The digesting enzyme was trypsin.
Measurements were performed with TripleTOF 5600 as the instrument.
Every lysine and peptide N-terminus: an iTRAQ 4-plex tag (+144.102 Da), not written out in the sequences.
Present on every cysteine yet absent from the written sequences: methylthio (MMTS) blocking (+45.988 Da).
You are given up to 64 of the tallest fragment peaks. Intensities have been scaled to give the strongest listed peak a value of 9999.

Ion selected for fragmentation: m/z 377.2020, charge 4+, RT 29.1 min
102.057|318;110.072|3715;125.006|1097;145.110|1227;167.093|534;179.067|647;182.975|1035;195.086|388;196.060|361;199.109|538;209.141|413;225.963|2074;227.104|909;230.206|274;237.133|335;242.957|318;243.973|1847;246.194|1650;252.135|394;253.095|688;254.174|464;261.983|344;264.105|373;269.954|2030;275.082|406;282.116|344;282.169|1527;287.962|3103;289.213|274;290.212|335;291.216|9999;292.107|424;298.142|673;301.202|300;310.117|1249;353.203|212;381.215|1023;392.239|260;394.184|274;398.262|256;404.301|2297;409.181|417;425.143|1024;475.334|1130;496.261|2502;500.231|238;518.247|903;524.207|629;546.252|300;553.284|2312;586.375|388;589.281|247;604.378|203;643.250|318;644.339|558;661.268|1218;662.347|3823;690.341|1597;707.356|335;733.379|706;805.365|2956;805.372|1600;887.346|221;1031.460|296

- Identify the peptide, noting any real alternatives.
  - HVDGHDPEAIK 99%

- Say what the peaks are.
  [(110.07, "imm. H"), (145.11, "tag ion"), (167.09, "int(GH-CO)"), (195.09, "int(GH)"), (199.11, "int(PE-CO)"), (227.10, "int(PE)"), (254.17, "a1"), (282.17, "b1"), (291.22, "y1"), (298.14, "int(PEA)"), (394.18, "b6-H2O++"), (404.30, "y2"), (409.18, "int(VDGH)"), (425.14, "int(DGHD)"), (475.33, "y3"), (496.26, "b3"), (553.28, "b4"), (586.38, "y4-H2O"), (604.38, "y4"), (662.35, "a5"), (690.34, "b5"), (805.37, "b6"), (1031.46, "b8")]

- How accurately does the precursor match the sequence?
  The calculated m/z is 377.2042, so the error is -5.9 ppm.

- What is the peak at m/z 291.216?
  m/z 291.216 is identified as y1, representing the last residue (K), charge 1+.

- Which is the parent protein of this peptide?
  Transketolase (A4H96_07975, A0A179BJL3), residues 216 to 226; the same sequence is also encoded elsewhere (other genes: 1).